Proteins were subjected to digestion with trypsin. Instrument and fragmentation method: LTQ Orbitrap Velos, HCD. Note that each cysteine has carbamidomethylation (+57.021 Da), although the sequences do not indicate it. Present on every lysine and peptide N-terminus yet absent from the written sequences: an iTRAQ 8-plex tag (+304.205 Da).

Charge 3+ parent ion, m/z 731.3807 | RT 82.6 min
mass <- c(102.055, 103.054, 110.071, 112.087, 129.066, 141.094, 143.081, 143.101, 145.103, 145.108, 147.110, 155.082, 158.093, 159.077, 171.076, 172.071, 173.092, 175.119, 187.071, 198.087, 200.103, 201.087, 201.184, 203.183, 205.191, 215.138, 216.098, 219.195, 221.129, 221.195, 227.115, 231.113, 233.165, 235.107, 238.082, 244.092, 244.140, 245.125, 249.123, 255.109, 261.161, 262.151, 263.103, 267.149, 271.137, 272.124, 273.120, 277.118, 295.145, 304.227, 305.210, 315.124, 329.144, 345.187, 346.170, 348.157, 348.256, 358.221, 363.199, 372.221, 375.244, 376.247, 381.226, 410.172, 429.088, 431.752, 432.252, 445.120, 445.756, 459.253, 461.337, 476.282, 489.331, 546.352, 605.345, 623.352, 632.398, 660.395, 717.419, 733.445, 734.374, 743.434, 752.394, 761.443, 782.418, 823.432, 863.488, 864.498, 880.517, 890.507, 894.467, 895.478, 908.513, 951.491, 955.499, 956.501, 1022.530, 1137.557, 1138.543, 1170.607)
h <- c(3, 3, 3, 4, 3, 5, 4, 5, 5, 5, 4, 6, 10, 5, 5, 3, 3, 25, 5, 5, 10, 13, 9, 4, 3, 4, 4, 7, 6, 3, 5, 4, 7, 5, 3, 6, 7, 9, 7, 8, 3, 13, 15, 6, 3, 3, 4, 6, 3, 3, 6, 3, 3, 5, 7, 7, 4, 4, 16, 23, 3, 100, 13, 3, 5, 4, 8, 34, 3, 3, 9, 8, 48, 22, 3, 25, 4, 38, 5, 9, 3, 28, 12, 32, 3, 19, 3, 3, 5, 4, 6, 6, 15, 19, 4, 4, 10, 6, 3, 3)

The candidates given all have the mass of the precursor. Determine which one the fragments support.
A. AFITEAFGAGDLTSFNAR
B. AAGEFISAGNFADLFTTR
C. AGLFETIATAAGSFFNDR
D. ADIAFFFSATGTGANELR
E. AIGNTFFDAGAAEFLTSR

E, AIGNTFFDAGAAEFLTSR.

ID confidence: very strong, 99%
Ions assigned:
102.055 → imm. E
112.087 → imm. R-NH3
129.066 → internal AG
143.081 → internal AA
158.093 → y1-NH3
159.077 → internal DA-CO
172.071 → internal GN
173.092 → internal AE-CO
175.119 → y1
187.071 → internal DA
198.087 → internal NT-H2O
200.103 → internal AGA
201.087 → internal AE
215.138 → internal LT
216.098 → internal NT
221.129 → internal TF-CO
231.113 → internal TF-H2O
233.165 → internal FL-CO
235.107 → internal FD-CO
244.092 → internal DAG
244.140 → y2-H2O
245.125 → y2-NH3
249.123 → internal TF
255.109 → internal GNT-H2O
261.161 → internal FL
262.151 → y2
263.103 → internal FD
267.149 → internal FF-CO
271.137 → internal AGAA
272.124 → internal AAE
273.120 → internal GNT
277.118 → internal EF
295.145 → internal FF
305.210 → tag ion
315.124 → internal DAGA
329.144 → internal GAAE
345.187 → y3-H2O
346.170 → y3-NH3
348.157 → internal AEF
348.256 → a1
363.199 → y3
376.247 → b1
410.172 → internal FFD
459.253 → y4-NH3
461.337 → a2
476.282 → y4
489.331 → b2
546.352 → b3
605.345 → y5-H2O
623.352 → y5
632.398 → a4
660.395 → b4
733.445 → a5
734.374 → y6-H2O
743.434 → b5-H2O
752.394 → y6
761.443 → b5
823.432 → y7
880.517 → a6
890.507 → b6-H2O
894.467 → y8
895.478 → y8 M+1
908.513 → b6
951.491 → y9
1022.530 → y10
1137.557 → y11
1138.543 → y11 M+1
1170.607 → b8